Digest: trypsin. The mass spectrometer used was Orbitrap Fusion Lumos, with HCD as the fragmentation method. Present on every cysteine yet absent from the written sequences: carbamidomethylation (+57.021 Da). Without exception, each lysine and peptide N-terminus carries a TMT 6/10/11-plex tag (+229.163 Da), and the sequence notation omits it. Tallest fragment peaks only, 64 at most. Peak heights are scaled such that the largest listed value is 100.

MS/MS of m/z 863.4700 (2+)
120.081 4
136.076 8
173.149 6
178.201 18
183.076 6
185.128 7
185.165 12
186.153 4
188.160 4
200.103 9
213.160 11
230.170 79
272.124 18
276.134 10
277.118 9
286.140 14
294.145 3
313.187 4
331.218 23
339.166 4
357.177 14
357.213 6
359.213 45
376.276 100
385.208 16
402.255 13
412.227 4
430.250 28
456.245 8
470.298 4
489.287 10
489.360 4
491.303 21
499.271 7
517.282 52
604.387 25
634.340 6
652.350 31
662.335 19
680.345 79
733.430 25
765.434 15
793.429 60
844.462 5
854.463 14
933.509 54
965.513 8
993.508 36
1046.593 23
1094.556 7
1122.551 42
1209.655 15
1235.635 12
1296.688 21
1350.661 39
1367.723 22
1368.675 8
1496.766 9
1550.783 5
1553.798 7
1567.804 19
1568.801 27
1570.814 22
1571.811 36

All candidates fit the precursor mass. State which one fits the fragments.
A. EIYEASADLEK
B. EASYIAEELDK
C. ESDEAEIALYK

B, EASYIAEELDK. The b and y ions that match come to 6 for A, 18 for B and 4 for C.

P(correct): 0.99
Ions assigned:
mz,ion
136.076,imm. Y
185.128,int IA
230.170,tag ion
331.218,a1
359.213,b1
376.276,y1
402.255,a2
430.250,b2
489.287,a3
491.303,y2
499.271,b3-18
517.282,b3
604.387,y3
652.350,a4
662.335,b4-18
680.345,b4
733.430,y4
765.434,a5
793.429,b5
844.462,y5-18
854.463,precursor-18^2
933.509,y6
965.513,a7
993.508,b7
1046.593,y7
1094.556,a8
1122.551,b8
1209.655,y8
1235.635,b9
1296.688,y9
1350.661,b10
1367.723,y10